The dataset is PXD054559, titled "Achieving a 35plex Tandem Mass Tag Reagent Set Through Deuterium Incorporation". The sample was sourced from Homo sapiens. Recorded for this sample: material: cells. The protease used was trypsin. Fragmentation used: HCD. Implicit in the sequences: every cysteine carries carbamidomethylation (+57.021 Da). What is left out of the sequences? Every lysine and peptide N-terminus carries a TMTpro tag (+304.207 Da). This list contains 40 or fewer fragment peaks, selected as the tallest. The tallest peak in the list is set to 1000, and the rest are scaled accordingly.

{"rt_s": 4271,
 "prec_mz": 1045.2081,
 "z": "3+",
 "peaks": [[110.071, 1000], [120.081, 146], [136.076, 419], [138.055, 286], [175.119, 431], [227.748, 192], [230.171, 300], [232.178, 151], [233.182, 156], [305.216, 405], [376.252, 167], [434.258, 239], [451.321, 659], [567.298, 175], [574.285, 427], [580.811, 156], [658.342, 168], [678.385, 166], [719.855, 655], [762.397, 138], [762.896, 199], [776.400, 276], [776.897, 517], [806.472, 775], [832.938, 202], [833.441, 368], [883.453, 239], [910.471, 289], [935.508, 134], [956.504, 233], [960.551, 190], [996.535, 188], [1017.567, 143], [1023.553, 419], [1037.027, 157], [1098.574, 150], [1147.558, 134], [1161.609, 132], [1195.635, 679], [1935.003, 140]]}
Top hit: EMITMLHYDLLHHPYEPSGNK
Conf.: 0.99
Modified residues: only the fixed ones
Molecular formula: C129[13C]14H219N31[15N]4O39S2
Explained intensity: 64%
Backbone bonds with an ion: 13 of 20
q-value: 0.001
Neutral mass: 3132.602 Da
Order not shown by the fragments: M2-I3, T4-M5, Y8-D9, P17-N20
Fragment matches: 451.321: y1, 806.472: y5, 935.508: y6, 1098.574: y7, 1195.635: y8, 434.258: b1, 678.385: b3, 910.471: b5, 1023.553: b6, 580.811: b7 2+, 719.855: b9 2+, 776.400: b10 2+, 832.938: b11 2+, 658.342: y9-NH3 2+, 110.071: immonium H, 136.076: immonium Y, 305.216: tag ion, 776.897: b10 2+ isotope, 833.441: b11 2+ isotope